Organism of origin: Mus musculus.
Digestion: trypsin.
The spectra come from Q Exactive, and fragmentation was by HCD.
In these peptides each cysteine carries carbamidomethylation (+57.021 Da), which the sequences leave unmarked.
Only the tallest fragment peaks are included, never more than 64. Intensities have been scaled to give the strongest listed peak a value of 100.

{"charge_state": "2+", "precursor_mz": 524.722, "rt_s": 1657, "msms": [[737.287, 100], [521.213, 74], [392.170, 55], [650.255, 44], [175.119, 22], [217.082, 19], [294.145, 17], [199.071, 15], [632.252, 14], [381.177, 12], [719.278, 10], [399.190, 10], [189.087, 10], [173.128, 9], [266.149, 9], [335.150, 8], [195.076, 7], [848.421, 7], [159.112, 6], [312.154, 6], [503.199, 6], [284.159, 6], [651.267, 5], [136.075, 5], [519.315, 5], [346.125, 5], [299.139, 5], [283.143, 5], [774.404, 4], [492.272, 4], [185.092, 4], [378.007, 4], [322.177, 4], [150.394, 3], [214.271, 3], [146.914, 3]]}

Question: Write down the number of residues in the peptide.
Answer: Peptide length = 9 residues.

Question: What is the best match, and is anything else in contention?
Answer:
- (pyro)-QTVSEEGCR, firm, 99%

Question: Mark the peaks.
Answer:
| m/z | ion |
|---|---|
| 175.119 | y1 |
| 185.092 | a2 |
| 189.087 | int(SE-CO) |
| 195.076 | b2-H2O |
| 199.071 | int(SE-H2O) |
| 217.082 | int(SE) |
| 284.159 | a3 |
| 294.145 | b3-H2O |
| 312.154 | b3 |
| 335.150 | y2 |
| 346.125 | int(SEE) |
| 381.177 | b4-H2O |
| 392.170 | y3 |
| 399.190 | b4 |
| 503.199 | y4-H2O |
| 521.213 | y4 |
| 650.255 | y5 |
| 719.278 | y6-H2O |
| 737.287 | y6 |

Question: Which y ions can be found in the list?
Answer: y1, y2, y3, y4, y5 and y6.

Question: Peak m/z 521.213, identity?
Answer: Ion y4 is the peak at m/z 521.213: the last 4 residues (EGCR), charge 1+.